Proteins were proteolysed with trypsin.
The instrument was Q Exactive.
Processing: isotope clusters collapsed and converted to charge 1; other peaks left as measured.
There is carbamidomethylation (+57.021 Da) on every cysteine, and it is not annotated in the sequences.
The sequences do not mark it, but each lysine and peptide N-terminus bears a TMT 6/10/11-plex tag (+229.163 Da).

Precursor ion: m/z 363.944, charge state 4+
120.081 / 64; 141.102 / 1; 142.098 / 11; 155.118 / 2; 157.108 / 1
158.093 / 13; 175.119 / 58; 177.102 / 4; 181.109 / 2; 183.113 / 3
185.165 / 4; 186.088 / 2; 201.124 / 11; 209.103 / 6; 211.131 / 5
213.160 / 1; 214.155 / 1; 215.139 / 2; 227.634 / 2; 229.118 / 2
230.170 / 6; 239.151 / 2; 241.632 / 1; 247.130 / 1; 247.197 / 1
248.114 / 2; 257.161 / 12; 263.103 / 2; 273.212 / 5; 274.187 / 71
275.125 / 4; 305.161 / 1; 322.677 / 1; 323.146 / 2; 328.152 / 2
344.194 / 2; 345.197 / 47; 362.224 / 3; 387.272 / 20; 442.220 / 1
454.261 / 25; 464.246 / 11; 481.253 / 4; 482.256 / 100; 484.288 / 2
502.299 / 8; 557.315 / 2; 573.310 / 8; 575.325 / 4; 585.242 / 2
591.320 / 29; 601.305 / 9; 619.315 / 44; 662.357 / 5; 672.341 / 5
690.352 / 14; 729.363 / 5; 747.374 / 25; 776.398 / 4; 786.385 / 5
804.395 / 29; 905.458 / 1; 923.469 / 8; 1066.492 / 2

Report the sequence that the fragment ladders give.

Neutral precursor mass: 1451.747 Da, from m/z 363.944 at charge 4+.

y series | from C-terminus | start H2O + H+ (19.018):
y1 175.119: +156.101 = R
y2 274.187: +99.068 = V
y3 387.272: +113.085 = L/I
y4 502.299: +115.027 = D
Mass difference, last y ion to MH+: 950.46 = a gap, left open

b ions read from the N-terminal end; the starting point is a proton (1.007):
b1 345.197: +344.190 = D with the terminal +229.16
b2 482.256: +137.059 = H
b3 619.315: +137.059 = H
b4 690.352: +71.037 = A
b5 747.374: +57.022 = G
b6 804.395: +57.021 = G
b8 1066.492: +262.097 = maybe D + F, or M + M; order not shown
From the last b ion up to MH+ less water: 368.25 = a gap, left open

b 804.395 plus y 502.299 differs from the neutral mass plus two protons by 147.07 = F

Peptide match DHHAGGFDIVR; calc. mass 1451.747 Da. Note that the steps do not separate L from I.

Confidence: 99%
Interpreted peaks: 482.256: b(2), 274.187: y(2), 120.081: imm F, 175.119: y(1), 345.197: b(1), 619.315: b(3), 804.395: b(6), 591.320: a(3), 747.374: b(5), 454.261: a(2), 387.272: y(3), 690.352: b(4), 158.093: y(1)-NH3, 257.161: y(2)-NH3, 201.124: int(DI-CO), 464.246: b(2)-H2O, 601.305: b(3)-H2O, 502.299: y(4), 209.103: int(HA), 230.170: tag ion, 729.363: b(5)-H2O, 672.341: b(4)-H2O, 662.357: a(4), 786.385: b(6)-H2O, 185.165: int(IV-CO), 275.125: int(HH), 776.398: a(6), 229.118: int(DI), 186.088: int(AGG), 181.109: int(HA-CO), 323.146: int(HAGG), 1066.492: b(8), 484.288: y(4)-H2O, 263.103: int(FD), 213.160: int(IV), 241.632: b(2)++, 157.108: y(1)-H2O, 247.130: int(HH-CO)